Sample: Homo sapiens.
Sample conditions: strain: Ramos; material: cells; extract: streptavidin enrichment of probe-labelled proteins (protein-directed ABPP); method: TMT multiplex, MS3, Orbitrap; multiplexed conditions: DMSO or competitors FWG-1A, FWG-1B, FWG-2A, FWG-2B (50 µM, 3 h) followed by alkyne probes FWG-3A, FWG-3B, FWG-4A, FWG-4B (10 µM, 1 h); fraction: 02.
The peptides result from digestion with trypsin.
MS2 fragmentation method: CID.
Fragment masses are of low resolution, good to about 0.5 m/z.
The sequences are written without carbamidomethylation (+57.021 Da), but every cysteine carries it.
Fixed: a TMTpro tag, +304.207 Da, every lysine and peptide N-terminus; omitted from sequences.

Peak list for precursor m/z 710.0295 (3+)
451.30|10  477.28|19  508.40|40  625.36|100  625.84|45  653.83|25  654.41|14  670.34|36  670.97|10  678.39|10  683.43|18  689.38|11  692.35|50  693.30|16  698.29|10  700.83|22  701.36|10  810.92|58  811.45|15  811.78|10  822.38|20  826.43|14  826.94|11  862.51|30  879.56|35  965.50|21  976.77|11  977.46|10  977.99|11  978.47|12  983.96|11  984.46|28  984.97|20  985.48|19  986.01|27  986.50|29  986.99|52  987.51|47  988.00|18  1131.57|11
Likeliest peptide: GDETDRGVDQQDGK
Confidence: very high
Other contenders: none in contention
Modifications: only the fixed ones | Mass error: -1.1 ppm | Share of listed intensity explained: 40% | Bonds covered: 6 of 13 | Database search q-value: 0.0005 | Order not fixed by the main ion series: G1-D2, E3-D5, G7-D9, Q10-D12
Ion assignments: y1 = 451.30, b2 = 477.28, y2 = 508.40, b9²⁺ = 625.36, y9²⁺ = 653.83, b10²⁺ or b4-H2O = 689.38, b12²⁺ = 810.92, b5 = 822.38, y12²⁺ = 826.43, y5-NH3 = 862.51, y5 = 879.56, y6-NH3 = 977.46, b6 = 978.47